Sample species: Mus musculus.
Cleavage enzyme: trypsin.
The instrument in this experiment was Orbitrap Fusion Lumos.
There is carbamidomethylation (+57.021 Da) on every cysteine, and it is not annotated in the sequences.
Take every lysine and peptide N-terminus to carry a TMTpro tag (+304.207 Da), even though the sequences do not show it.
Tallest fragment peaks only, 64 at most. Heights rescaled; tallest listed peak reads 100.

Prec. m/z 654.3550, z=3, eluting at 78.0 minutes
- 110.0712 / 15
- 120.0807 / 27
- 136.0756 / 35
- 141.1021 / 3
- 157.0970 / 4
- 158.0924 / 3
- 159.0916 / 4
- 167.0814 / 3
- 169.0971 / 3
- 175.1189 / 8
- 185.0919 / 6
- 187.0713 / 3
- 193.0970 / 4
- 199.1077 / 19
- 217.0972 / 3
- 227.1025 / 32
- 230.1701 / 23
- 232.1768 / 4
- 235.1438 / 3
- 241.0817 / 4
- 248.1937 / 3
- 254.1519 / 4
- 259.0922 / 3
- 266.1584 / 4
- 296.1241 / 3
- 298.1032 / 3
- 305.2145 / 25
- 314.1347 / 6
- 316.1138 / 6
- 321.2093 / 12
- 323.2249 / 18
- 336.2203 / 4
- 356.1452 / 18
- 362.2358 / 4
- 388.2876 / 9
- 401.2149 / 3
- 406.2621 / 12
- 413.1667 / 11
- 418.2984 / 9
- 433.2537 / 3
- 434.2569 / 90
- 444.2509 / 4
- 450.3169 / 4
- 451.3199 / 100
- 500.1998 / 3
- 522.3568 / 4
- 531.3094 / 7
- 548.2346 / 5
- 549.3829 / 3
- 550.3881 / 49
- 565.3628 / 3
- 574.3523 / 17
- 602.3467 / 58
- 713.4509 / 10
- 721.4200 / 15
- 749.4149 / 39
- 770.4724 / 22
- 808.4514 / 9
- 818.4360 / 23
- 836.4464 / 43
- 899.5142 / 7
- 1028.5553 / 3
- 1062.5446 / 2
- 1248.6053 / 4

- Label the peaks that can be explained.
  immonium F = 120.0807, immonium Y = 136.0756, internal PA-CO = 141.1021, internal SP-CO = 157.0970, internal SP-H2O = 167.0814, internal PA = 169.0971, internal SP = 185.0919, internal EG = 187.0713, internal PE-CO = 199.1077, internal PE = 227.1025, internal EE-H2O = 241.0817, internal EE = 259.0922, internal SPE-H2O = 296.1241, internal EEG-H2O = 298.1032, intact tag = 305.2145, internal SPE = 314.1347, internal EEG = 316.1138, internal PEE = 356.1452, a1 = 406.2621, internal PEEG = 413.1667, b1 = 434.2569, y1 = 451.3199, b2 = 531.3094, y2 = 550.3881, a3 = 574.3523, b3 = 602.3467, y3 = 713.4509, a4 = 721.4200, b4 = 749.4149, y4 = 770.4724, a5 = 808.4514, b5-H2O = 818.4360, b5 = 836.4464, y5 = 899.5142, y6 = 1028.5553, b7 = 1062.5446, b9 = 1248.6053

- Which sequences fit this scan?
  EPAFSPEEGYVK
Chance of being right: 0.99